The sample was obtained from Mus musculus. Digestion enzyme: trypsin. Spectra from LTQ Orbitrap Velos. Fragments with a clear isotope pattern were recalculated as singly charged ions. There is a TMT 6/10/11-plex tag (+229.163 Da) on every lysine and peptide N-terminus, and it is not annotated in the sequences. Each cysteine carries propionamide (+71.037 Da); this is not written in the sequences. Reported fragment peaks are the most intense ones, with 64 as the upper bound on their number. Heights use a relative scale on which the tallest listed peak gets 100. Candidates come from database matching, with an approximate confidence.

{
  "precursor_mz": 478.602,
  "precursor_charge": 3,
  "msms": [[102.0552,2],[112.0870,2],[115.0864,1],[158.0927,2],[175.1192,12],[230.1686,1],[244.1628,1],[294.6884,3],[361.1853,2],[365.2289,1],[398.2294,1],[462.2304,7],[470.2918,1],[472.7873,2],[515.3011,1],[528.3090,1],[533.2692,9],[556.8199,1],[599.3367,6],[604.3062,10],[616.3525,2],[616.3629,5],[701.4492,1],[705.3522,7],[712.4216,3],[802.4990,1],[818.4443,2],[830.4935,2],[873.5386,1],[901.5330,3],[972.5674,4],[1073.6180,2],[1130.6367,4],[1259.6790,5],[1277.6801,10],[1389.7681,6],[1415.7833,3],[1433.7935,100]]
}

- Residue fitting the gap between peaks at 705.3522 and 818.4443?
  Measured gap 113.0921 versus residue mass 113.0841: a match to leucine or isoleucine (L/I).

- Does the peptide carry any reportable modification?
  No.

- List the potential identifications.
  RTELTAATGER (99%)

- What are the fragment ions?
  102.0552: immonium E, 112.0870: immonium R-NH3, 158.0927: y1-NH3, 175.1192: y1, 230.1686: intact tag, 244.1628: b2++, 361.1853: y3, 365.2289: b4++, 462.2304: y4, 470.2918: b2-NH3, 528.3090: b8-H2O++, 533.2692: y5, 556.8199: b9-H2O++, 599.3367: b3-NH3, 604.3062: y6, 616.3629: b3, 705.3522: y7, 712.4216: b4-NH3, 802.4990: a5, 818.4443: y8, 830.4935: b5, 873.5386: a6, 901.5330: b6, 972.5674: b7, 1073.6180: b8, 1130.6367: b9, 1259.6790: b10, 1433.7935: parent

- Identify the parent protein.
  Disco-interacting protein 2 homolog B (Dip2b, Q3UH60), residues 1441 to 1451.